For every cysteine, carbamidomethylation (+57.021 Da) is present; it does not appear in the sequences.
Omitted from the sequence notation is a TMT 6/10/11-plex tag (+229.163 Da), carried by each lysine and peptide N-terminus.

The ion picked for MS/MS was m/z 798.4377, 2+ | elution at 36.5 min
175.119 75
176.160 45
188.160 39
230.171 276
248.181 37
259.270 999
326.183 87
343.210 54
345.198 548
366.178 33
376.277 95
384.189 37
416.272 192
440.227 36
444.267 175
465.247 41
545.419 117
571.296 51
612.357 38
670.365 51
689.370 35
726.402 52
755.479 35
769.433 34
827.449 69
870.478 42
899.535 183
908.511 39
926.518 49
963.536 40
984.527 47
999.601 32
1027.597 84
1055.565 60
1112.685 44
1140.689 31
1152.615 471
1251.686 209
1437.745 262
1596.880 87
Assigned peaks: 175.119 [y1 +R]; 343.210 [y3 +PA]; 571.296 [y6 +GGN]; 670.365 [y7 +V]; 769.433 [y8 +V]; 870.478 [y9 +T]; 984.527 [y10 +N]; 1055.565 [y11 +A]; 1152.615 [y12 +P]; 1251.686 [y13 +V]; 345.198 [b1 +D]; 444.267 [b2 +V]; 612.357 [b4 +PA]; 726.402 [b5 +N]; 827.449 [b6 +T]; 926.518 [b7 +V]; 326.183 [y3-NH3]; 440.227 [y4-NH3]; 908.511 [b7-H2O]; 416.272 [a2]; 384.189 [internal-PANT]; 230.171 [whole tag]
Peptide call: DVPANTVVGGNPAR
Conf.: 99%
Modifications: only the fixed ones | Chemical formula: C65[13C]4H115N20[15N]O22 | Calculated mass: 1594.8630 Da | Precursor error: -1.4 ppm | Explained intensity: 55% | Backbone bonds with an ion: 10 of 13 | Precursor neutral mass: 1594.861 Da

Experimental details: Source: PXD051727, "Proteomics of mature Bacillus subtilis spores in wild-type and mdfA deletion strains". The analysed material came from Bacillus subtilis PY79. The sample: strain: PY79; material: mature spores; extract: high pH reversed-phase peptide fraction; fraction: 3. The peptides result from digestion with trypsin. Acquisition was done on Orbitrap Fusion.